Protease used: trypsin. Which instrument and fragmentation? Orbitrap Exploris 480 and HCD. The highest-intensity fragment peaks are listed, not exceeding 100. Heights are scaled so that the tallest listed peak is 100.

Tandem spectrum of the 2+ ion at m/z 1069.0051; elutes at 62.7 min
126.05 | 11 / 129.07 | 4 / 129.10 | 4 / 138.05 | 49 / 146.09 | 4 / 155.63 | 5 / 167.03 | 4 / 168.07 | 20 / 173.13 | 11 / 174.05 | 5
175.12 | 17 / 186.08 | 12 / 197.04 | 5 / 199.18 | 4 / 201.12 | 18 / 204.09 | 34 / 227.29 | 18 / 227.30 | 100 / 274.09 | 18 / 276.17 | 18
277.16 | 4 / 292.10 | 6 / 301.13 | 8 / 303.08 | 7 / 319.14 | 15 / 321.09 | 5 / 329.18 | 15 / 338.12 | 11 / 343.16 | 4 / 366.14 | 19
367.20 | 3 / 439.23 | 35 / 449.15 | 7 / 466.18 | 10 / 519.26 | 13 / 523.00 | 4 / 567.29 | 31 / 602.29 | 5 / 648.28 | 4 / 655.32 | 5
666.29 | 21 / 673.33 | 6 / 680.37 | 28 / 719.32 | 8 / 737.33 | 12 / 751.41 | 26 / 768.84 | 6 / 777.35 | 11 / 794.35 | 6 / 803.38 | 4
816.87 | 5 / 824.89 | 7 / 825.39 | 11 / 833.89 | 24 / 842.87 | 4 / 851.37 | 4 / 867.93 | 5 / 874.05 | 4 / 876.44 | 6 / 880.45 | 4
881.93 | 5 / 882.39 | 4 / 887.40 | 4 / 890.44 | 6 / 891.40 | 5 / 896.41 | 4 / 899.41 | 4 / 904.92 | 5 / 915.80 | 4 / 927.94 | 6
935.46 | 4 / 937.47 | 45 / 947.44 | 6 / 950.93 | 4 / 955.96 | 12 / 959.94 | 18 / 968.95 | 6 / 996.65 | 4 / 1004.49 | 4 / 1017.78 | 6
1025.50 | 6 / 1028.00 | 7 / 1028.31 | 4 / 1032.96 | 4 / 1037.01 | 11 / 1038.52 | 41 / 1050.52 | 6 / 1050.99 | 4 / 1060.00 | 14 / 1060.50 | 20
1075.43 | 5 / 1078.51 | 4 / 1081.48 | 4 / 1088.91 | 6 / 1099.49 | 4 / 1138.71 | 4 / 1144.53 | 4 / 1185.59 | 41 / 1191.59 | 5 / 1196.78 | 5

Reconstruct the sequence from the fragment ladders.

The precursor at m/z 1069.0051 with charge 2+ has a neutral mass of 2135.996 Da.

y-ion series, C-terminus onward, starting at 19.018 (water plus a proton):
y1 175.12: +156.10 = R
y2 276.17: +101.05 = T
y3 439.23: +163.06 = Y
y4 567.29: +128.06 = Q
y5 680.37: +113.08 = L/I
y6 751.41: +71.04 = A
y7 880.45: +129.04 = E
y8 937.47: +57.02 = G
y9 1038.52: +101.05 = T
y10 1185.59: +147.07 = F
From the last y ion to the whole peptide (MH+): 951.41 = residues not identified by this step

From the N-terminus, the b series, with one proton (1.007) as its origin:
b2 201.12: +200.11 = a gap that may be L/I + S, or T + V (this step gives no order)
b3 329.18: +128.06 = Q
b4 519.26: +190.08 = W(+3.99)
b5 666.29: +147.03 = M(+15.99)
b6 737.33: +71.04 = A
b7 794.35: +57.02 = G
b8 851.37: +57.02 = G
b10 1099.49: +248.12 = a gap that may be F + T (this step gives no order)

Joining the ladders at b 851.37 and y 1185.59: 101.05 = T

Partial sequence: [200.11 Da]QW[+3.9949]M[+15.9949]AGGTFTGEALQYTR. Each L may be isoleucine.

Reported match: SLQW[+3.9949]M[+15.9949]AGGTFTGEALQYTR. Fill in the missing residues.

200.11 Da is SL, whose residues add up to 200.116.
Peptide mass: 2135.995 Da (calculated).

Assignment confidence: 90%
Ions assigned:
- 129.07: internal AG
- 173.13: a2
- 175.12: y1
- 201.12: b2
- 276.17: y2
- 319.14: internal QW[+3.9949]
- 329.18: b3
- 338.12: internal W[+3.9949]M[+15.9949]
- 439.23: y3
- 466.18: internal QW[+3.9949]M[+15.9949]
- 519.26: b4
- 567.29: y4
- 602.29: b5-CH4SO
- 648.28: b5-H2O
- 666.29: b5
- 673.33: b6-CH4SO
- 680.37: y5
- 719.32: b6-H2O
- 737.33: b6
- 751.41: y6
- 794.35: b7
- 851.37: b8
- 880.45: y7
- 896.41: y16-NH3^2
- 904.92: y16^2
- 937.47: y8
- 959.94: y17-H2O^2
- 968.95: y17^2
- 1025.50: y18^2
- 1037.01: prec-CH4SO^2
- 1038.52: y9
- 1060.00: prec-H2O^2
- 1060.50: prec-NH3^2
- 1081.48: b10-H2O
- 1099.49: b10
- 1185.59: y10